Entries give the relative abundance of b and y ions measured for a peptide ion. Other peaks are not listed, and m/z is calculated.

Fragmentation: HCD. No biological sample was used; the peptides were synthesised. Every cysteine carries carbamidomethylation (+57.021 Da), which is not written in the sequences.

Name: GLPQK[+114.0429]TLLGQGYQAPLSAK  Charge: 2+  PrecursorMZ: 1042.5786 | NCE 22
pic 218.150 / 1 y2
pic 305.182 / 5 y3
pic 515.319 / 19 y5
pic 586.356 / 9 y6
pic 638.362 / 5 b5
pic 714.414 / 4 y7
pic 739.410 / 4 b6
pic 844.970 / 3 y15++
pic 852.494 / 8 b7
pic 877.478 / 3 y8
pic 934.007 / 1 b17++
pic 934.499 / 12 y9
pic 957.526 / 100 y17++
pic 965.578 / 19 b8
pic 969.526 / 2 b18++
pic 1022.599 / 4 b9
pic 1062.558 / 5 y10
pic 1119.579 / 25 y11
pic 1150.658 / 6 b10
pic 1232.663 / 12 y12
pic 1345.747 / 4 y13
pic 1370.743 / 2 b12
pic 1446.795 / 7 y14
pic 1498.801 / 3 b13
pic 1569.838 / 7 b14

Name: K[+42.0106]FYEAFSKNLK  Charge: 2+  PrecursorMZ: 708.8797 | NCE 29
pic 147.113 / 13 y1
pic 260.197 / 7 y2
pic 318.181 / 62 b2
pic 374.240 / 13 y3
pic 481.245 / 32 b3
pic 502.335 / 7 y4
pic 522.263 / 1 b8++
pic 550.293 / 16 y9++
pic 579.285 / 6 b9++
pic 589.367 / 21 y5
pic 610.287 / 12 b4
pic 623.827 / 11 y10++
pic 635.827 / 3 b10++
pic 681.324 / 7 b5
pic 736.435 / 29 y6
pic 807.472 / 42 y7
pic 828.393 / 4 b6
pic 915.425 / 1 b7
pic 936.515 / 41 y8
pic 1043.520 / 2 b8
pic 1099.578 / 100 y9
pic 1157.563 / 6 b9
pic 1246.647 / 22 y10
pic 1270.647 / 7 b10

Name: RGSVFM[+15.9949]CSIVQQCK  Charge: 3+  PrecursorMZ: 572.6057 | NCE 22
pic 147.113 / 7 y1
pic 274.153 / 5 b5++
pic 282.134 / 5 y4++
pic 307.143 / 12 y2
pic 331.668 / 14 y5++
pic 347.671 / 43 b6++
pic 388.210 / 5 y6++
pic 400.230 / 10 b4
pic 427.686 / 10 b7++
pic 431.726 / 3 y7++
pic 435.202 / 14 y3
pic 471.202 / 22 b8++
pic 511.742 / 11 y8++
pic 527.744 / 8 b9++
pic 547.299 / 33 b5
pic 563.261 / 43 y4
pic 577.278 / 10 b10++
pic 585.259 / 7 y9++
pic 641.308 / 4 b11++
pic 658.793 / 2 y10++
pic 662.329 / 100 y5
pic 694.334 / 23 b6
pic 705.337 / 3 b12++
pic 775.413 / 35 y6
pic 785.352 / 2 b13++
pic 854.365 / 7 b7
pic 862.445 / 19 y7
pic 941.397 / 16 b8
pic 1022.476 / 13 y8
pic 1054.481 / 16 b9
pic 1153.549 / 4 b10

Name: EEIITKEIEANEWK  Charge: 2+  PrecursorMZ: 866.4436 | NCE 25
pic 147.113 / 7 y1
pic 259.092 / 41 b2
pic 372.177 / 55 b3
pic 485.261 / 12 b4
pic 586.308 / 7 b5
pic 624.317 / 9 y10++
pic 680.859 / 25 y11++
pic 737.401 / 33 y12++
pic 1146.579 / 37 y9
pic 1247.627 / 100 y10
pic 1360.711 / 29 y11
pic 1473.795 / 6 y12

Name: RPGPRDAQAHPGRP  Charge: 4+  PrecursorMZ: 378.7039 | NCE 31
pic 116.071 / 2 y1
pic 213.627 / 30 y4++
pic 254.161 / 10 b2
pic 272.172 / 1 y2
pic 282.156 / 2 y5++
pic 282.672 / 2 b5++
pic 311.183 / 15 b3
pic 329.193 / 34 y3
pic 340.185 / 9 b6++
pic 362.857 / 2 b10+++
pic 375.704 / 8 b7++
pic 417.222 / 3 y8++
pic 426.246 / 100 y4
pic 439.733 / 40 b8++
pic 452.569 / 3 y13+++
pic 466.248 / 2 b13+++
pic 475.252 / 31 b9++
pic 543.781 / 7 b10++
pic 563.305 / 2 y5
pic 629.824 / 2 y12++
pic 634.342 / 1 y6
pic 678.350 / 3 y13++

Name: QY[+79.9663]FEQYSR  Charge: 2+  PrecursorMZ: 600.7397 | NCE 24
pic 175.119 / 12 y1
pic 262.151 / 55 y2
pic 372.096 / 23 b2
pic 415.196 / 3 y6++
pic 425.214 / 100 y3
pic 519.164 / 5 b3
pic 553.273 / 70 y4
pic 648.207 / 18 b4
pic 682.315 / 45 y5
pic 776.265 / 3 b5
pic 829.384 / 62 y6
pic 939.328 / 1 b6
pic 1072.414 / 14 y7

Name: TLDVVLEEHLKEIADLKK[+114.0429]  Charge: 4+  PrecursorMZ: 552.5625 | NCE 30
pic 131.081 / 1 y1++
pic 215.139 / 71 b2
pic 251.671 / 3 y3++
pic 261.156 / 22 y1
pic 330.166 / 36 b3
pic 344.703 / 1 y5++
pic 389.251 / 12 y2
pic 401.245 / 8 y6++
pic 429.234 / 8 b4
pic 436.926 / 1 y10+++
pic 479.940 / 2 y11+++
pic 502.335 / 24 y3
pic 522.954 / 4 y12+++
pic 528.303 / 3 b5
pic 529.814 / 7 y8++
pic 560.649 / 21 y13+++
pic 586.356 / 5 y9++
pic 593.672 / 47 y14+++
pic 617.362 / 19 y4
pic 626.695 / 14 y15+++
pic 639.359 / 8 b11++
pic 649.698 / 2 b17+++
pic 654.885 / 13 y10++
pic 665.037 / 48 y16+++
pic 688.399 / 26 y5
pic 702.732 / 5 y17+++
pic 719.407 / 18 y11++
pic 760.422 / 4 b13++
pic 783.928 / 54 y12++
pic 801.483 / 8 y6
pic 840.470 / 100 y13++
pic 853.454 / 1 b15++
pic 890.004 / 76 y14++
pic 930.525 / 8 y7
pic 939.538 / 3 y15++
pic 997.052 / 3 y16++
pic 1058.620 / 4 y8
pic 1171.704 / 2 y9

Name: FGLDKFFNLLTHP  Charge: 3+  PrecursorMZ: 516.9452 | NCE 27
pic 116.071 / 23 y1
pic 205.097 / 36 b2
pic 253.130 / 14 y2
pic 354.177 / 17 y3
pic 467.261 / 49 y4
pic 485.245 / 9 b8++
pic 558.814 / 13 y9++
pic 580.345 / 23 y5
pic 616.327 / 25 y10++
pic 672.869 / 35 y11++
pic 694.388 / 10 y6
pic 701.380 / 100 y12++
pic 708.372 / 10 b6
pic 841.457 / 13 y7
pic 969.483 / 18 b8
pic 988.525 / 18 y8

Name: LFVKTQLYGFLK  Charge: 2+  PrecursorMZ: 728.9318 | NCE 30
pic 147.113 / 23 y1
pic 260.197 / 22 y2
pic 261.160 / 93 b2
pic 360.228 / 15 b3
pic 407.265 / 6 y3
pic 464.287 / 21 y4
pic 488.323 / 3 b4
pic 549.321 / 44 y9++
pic 589.371 / 8 b5
pic 598.856 / 45 y10++
pic 627.350 / 20 y5
pic 672.390 / 31 y11++
pic 717.429 / 5 b6
pic 740.434 / 17 y6
pic 830.513 / 7 b7
pic 868.493 / 22 y7
pic 969.540 / 100 y8
pic 993.577 / 5 b8
pic 1050.598 / 14 b9
pic 1097.635 / 57 y9
pic 1196.704 / 40 y10
pic 1197.667 / 23 b10
pic 1310.751 / 6 b11
pic 1343.772 / 3 y11